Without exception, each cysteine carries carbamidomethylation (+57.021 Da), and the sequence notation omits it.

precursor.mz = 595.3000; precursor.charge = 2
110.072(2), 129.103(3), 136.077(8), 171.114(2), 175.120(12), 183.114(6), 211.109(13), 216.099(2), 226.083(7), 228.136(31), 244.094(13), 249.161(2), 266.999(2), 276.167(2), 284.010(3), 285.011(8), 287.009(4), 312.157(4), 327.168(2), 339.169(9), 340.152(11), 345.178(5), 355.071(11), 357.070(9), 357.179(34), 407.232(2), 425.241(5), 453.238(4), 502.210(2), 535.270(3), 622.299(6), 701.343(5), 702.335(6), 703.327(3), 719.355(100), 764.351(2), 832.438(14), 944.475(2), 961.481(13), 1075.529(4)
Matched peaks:
m/z 719.355: y6
m/z 357.179: b3
m/z 228.136: b2
m/z 832.438: y7
m/z 211.109: b2-NH3
m/z 244.094: internal-NE
m/z 961.481: y8
m/z 175.120: y1
m/z 340.152: b3-NH3
m/z 339.169: b3-H2O
m/z 226.083: internal-NE-H2O
m/z 702.335: y6-NH3
m/z 622.299: y5
m/z 701.343: y6-H2O
m/z 453.238: b4-NH3
m/z 1075.529: y9
m/z 535.270: y4
m/z 216.099: internal-NE-CO
Assignment: INELPSTMQR as its M+1 isotope
Posterior probability: 0.90
Modified residues: none
Elemental formula: C49H85N15O17S
Calculated monoisotopic mass: 1187.5969 Da
Bond coverage: 7 of 9
Protein: Protein numb homolog (NUMB, P49757)
Organism: Homo sapiens
Order taken from the database: T7-Q9

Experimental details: The sample was obtained from Homo sapiens. The proteins underwent trypsin digestion. Ions fragmented via HCD.